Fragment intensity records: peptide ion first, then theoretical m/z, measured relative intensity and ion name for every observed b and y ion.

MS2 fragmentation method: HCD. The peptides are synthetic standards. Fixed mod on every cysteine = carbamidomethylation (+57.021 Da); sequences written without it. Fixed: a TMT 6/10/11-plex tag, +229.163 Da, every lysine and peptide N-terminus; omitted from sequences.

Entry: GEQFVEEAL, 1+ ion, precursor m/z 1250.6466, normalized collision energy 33
[287.192, 80] b1+
[416.234, 390] b2+
[544.293, 679] b3+
[691.361, 999] b4+
[790.430, 669] b5+
[919.472, 659] b6+
[1048.515, 649] b7+
[1119.552, 300] b8+

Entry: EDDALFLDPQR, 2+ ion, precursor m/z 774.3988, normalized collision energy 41
[175.119, 410] y1+
[303.178, 20] y2+
[400.230, 999] y3+
[474.240, 50] b2+
[589.267, 360] b3+
[660.304, 200] b4+
[773.388, 160] b5+
[888.494, 10] y7+
[920.456, 50] b6+
[959.531, 30] y8+
[1033.540, 10] b7+
[1148.567, 40] b8+

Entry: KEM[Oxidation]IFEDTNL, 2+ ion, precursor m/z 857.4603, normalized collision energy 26
[246.145, 90] y2+
[347.193, 40] y3+
[462.219, 10] y4+
[562.333, 170] b5++
[587.428, 70] b1+
[591.262, 20] y5+
[626.854, 260] b6++
[684.368, 999] b7++
[716.471, 60] b2+
[734.892, 350] b8++
[738.330, 20] y6+
[791.913, 619] b9++
[863.506, 30] b3+
[976.590, 40] b4+
[1123.659, 30] b5+
[1252.701, 30] b6+
[1367.728, 30] b7+

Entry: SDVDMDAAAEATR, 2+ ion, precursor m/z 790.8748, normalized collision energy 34
[175.119, 500] y1+
[276.167, 50] y2+
[317.202, 170] b1+
[347.204, 400] y3+
[432.229, 749] b2+
[476.246, 110] y4+
[531.298, 150] b3+
[547.283, 50] y5+
[618.321, 70] y6+
[646.325, 739] b4+
[689.358, 999] y7+
[777.365, 140] b5+
[804.385, 130] y8+
[892.392, 729] b6+
[935.425, 519] y9+
[963.429, 170] b7+
[1034.466, 220] b8+
[1050.452, 170] y10+
[1105.503, 170] b9+
[1149.521, 310] y11+
[1234.546, 170] b10+
[1264.547, 100] y12+
[1305.583, 50] b11+
[1406.631, 80] b12+

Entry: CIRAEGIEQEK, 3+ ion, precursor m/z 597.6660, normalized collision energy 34
[376.276, 999] y1+
[430.237, 666] b5++
[505.318, 666] y2+
[579.811, 666] b8++
[633.377, 666] y3+
[762.419, 333] y4+

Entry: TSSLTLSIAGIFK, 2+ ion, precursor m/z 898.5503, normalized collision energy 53
[331.218, 679] b1+
[376.276, 370] y1+
[418.250, 539] b2+
[505.282, 999] b3+
[523.344, 150] y2+
[618.366, 609] b4+
[719.414, 430] b5+
[832.498, 90] b6+
[919.530, 90] b7+

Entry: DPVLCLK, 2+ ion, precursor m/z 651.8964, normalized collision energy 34
[345.197, 999] b1+
[376.276, 230] y1+
[442.250, 50] b2+
[479.801, 50] y6++
[489.360, 120] y2+
[541.318, 140] b3+
[649.390, 240] y3+
[654.402, 120] b4+
[762.474, 190] y4+
[814.433, 90] b5+
[861.543, 20] y5+
[927.517, 40] b6+
[958.596, 509] y6+